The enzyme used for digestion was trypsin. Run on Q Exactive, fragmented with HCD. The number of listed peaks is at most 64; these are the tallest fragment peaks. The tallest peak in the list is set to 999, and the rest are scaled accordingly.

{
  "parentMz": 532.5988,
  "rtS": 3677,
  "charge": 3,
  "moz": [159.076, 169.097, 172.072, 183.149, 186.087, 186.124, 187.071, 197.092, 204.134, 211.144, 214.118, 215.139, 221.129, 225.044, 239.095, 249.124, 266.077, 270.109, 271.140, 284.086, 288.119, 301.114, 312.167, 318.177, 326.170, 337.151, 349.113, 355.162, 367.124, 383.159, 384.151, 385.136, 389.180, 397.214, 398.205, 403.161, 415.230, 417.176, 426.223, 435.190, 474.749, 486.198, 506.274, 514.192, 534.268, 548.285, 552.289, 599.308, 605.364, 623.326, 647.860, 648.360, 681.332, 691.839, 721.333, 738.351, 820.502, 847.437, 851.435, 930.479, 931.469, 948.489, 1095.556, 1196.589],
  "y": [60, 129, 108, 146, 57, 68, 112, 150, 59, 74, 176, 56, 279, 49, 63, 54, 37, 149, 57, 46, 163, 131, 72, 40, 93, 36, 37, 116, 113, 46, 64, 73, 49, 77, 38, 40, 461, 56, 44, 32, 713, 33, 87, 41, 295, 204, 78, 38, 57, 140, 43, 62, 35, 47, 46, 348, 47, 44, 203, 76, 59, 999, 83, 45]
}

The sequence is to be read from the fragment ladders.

Precursor m/z = 532.5988, charge = 3+, neutral mass = 1594.775 Da.

y ladder, read from the C-terminal end, beginning with water plus a proton (19.018):
y2 204.134: +185.116 = perhaps G + K (order unknown)
y3 318.177: +114.043 = N
y4 415.230: +97.053 = P
y5 552.289: +137.059 = H
y6 623.326: +71.037 = A
y7 738.351: +115.025 = D
y8 851.435: +113.084 = L/I
y9 948.489: +97.054 = P
y10 1095.556: +147.067 = F
From the final y ion to the full peptide (MH+): 500.23 = a gap of unknown composition

Starting from a proton (1.007), the b series reads from the N-terminus:
b2 214.118: +213.111 = perhaps G + R, or N + V (order unknown)
b3 271.140: +57.022 = G

b 271.140 plus y 1095.556 differs from the neutral mass plus two protons by 230.09 = perhaps E + T, or M + V (order unknown)

Partial sequence: (213.111 Da)G(230.09 Da)FPLDAHPN(185.116 Da). L stands for leucine or isoleucine, which have the same mass.

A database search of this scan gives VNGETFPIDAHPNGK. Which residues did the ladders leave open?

VN weighs 213.111, for the gap of 213.111.
ET weighs 230.090, for the gap of 230.09.
GK weighs 185.116, for the gap of 185.116.
Its calculated mass is 1594.774 Da, and the precursor gives 1594.775.

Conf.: 99%
Fragment annotation: {"y(9)": 948.489, "y(9)^2": 474.749, "y(4)": 415.230, "y(7)": 738.351, "int. PIDAH": 534.268, "int. TF-CO": 221.129, "y(10)^2": 548.285, "y(8)": 851.435, "b(2)": 214.118, "int. GET": 288.119, "b(2)-NH3": 197.092, "int. GET-H2O": 270.109, "int. PI-CO": 183.149, "y(6)": 623.326, "int. NGE": 301.114, "int. GE": 187.071, "int. NG": 172.072, "int. PID": 326.170, "y(10)": 1095.556, "y(5)": 552.289, "y(9)-H2O": 930.479, "int. PI": 211.144, "y(6)^2": 312.167, "a(2)": 186.124, "int. GE-CO": 159.076, "y(2)": 204.134, "y(9)-NH3": 931.469, "b(3)": 271.140, "int. TF": 249.124, "y(13)^2": 691.839, "b(4)-NH3": 383.159, "y(7)-NH3": 721.333, "y(8)^2": 426.223, "y(3)": 318.177, "y(4)-NH3": 398.205, "int. GETF": 435.190}